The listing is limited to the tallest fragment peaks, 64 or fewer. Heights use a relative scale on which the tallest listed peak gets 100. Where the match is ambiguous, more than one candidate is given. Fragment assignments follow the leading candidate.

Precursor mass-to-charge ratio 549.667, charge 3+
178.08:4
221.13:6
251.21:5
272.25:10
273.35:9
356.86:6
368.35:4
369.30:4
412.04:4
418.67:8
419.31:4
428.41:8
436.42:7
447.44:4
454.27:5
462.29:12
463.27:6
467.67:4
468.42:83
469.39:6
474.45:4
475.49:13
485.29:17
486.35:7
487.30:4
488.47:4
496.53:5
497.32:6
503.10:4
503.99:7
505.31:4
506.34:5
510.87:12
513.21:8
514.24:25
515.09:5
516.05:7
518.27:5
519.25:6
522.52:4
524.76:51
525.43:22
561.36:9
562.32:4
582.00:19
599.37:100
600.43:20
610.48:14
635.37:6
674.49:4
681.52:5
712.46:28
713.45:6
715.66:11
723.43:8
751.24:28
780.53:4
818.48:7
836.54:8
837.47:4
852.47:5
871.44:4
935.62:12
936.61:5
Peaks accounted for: 428.41: y4, 485.29: y5 +G, 599.37: y7 +GG, 712.46: y8 +L, 356.86: y8²⁺, 723.43: b7, 836.54: b8 +L, 418.67: b8²⁺, 935.62: b9 +V, 468.42: b9²⁺, 524.76: b10²⁺ +L, 582.00: b12²⁺ +GG, 610.48: b13²⁺ +G, 715.66: b15²⁺ +PL, 751.24: b16²⁺ +A, 635.37: b6-NH3, 818.48: b8-H2O, 486.35: y5+i, 600.43: y7+i, 713.45: y8+i, 837.47: b8+i, 936.61: b9+i
Likeliest peptide: LRPVEGALVLGGGPLAK (confidence 99%)
PTMs: none
Formula: C75H131N21O20
Calculated mass: 1645.9879 Da
Explained intensity: 62%
Bonds covered: 8 of 16
From protein: 3-oxoacyl-(Acyl-carrier-protein) reductase (PP_0581, Q88QB3)
Location: 44-60
Residues the ladder does not order: L1-A7, P14-L15

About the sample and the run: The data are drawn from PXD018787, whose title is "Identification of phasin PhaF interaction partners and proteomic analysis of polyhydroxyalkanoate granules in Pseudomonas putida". This sample is of Pseudomonas putida KT2440 origin. The sample: strain: KT2440; material: PHA granules; medium: M63 nitrogen-limited minimal medium with 15 mM sodium octanoate; time: 24 hours; extract: sucrose gradient granule isolation. The protein sample was treated with trypsin for digestion. Peptides were fragmented with CID and the spectra were recorded on LTQ Orbitrap Velos. Low-resolution MS/MS; allow 0.5 m/z on fragment masses.